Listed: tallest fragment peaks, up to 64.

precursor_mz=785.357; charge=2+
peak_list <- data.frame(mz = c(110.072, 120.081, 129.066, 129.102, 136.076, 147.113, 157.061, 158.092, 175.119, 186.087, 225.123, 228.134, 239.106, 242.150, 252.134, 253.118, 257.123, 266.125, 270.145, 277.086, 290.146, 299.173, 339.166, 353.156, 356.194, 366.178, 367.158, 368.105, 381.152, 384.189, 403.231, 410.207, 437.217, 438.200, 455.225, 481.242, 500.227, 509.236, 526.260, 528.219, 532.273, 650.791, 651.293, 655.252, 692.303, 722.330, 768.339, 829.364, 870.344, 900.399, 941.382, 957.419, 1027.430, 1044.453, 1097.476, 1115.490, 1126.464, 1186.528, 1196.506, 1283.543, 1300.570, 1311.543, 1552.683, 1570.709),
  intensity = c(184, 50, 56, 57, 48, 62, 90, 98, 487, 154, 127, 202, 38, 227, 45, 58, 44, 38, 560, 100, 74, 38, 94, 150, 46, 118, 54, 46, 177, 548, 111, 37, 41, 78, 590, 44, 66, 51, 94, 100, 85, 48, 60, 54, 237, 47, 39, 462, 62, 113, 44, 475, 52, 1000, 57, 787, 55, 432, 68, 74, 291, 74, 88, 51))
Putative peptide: (fo)-QINAASGAHC(cam)ELDR, probability 80%; another sequence or form, probability 20%
Neutral mass: 1568.699 Da
Annotation:
y1	175.12
y2	290.15
y3	403.23
y4	532.27
y5	692.30
y6	829.36
y7	900.40
y8	957.42
y9	1044.45
y10	1115.49
y11	1186.53
y12	1300.57
y12 2+	650.79
b1	157.06
b2	270.15
b3	384.19
b4	455.23
b5	526.26
y1-NH3	158.09
y9-NH3	1027.43
y10-H2O	1097.48
y12-NH3	1283.54
b2-H2O	252.13
b2-NH3	253.12
b3-H2O	366.18
b3-NH3	367.16
b4-H2O	437.22
b4-NH3	438.20
b5-NH3	509.24
a1	129.07
a2	242.15
a3	356.19
int. NA	186.09
int. IN	228.13
int. NAA	257.12
int. GAH	266.13
int. INA	299.17
int. SGAH	353.16
H immonium	110.07
y12 2+ iso1	651.29

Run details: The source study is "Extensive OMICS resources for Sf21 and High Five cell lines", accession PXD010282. Organisms in this study: Spodoptera frugiperda and Trichoplusia ni. Sample details: strain: Sf21; material: cells; extract: tryptic peptides, high pH reversed-phase prefractionated; method: MaxQuant Andromeda peak list, HCD FTMS. The digest was prepared with trypsin. Where isotope peaks gave a fragment's charge, it was converted to its singly charged m/z.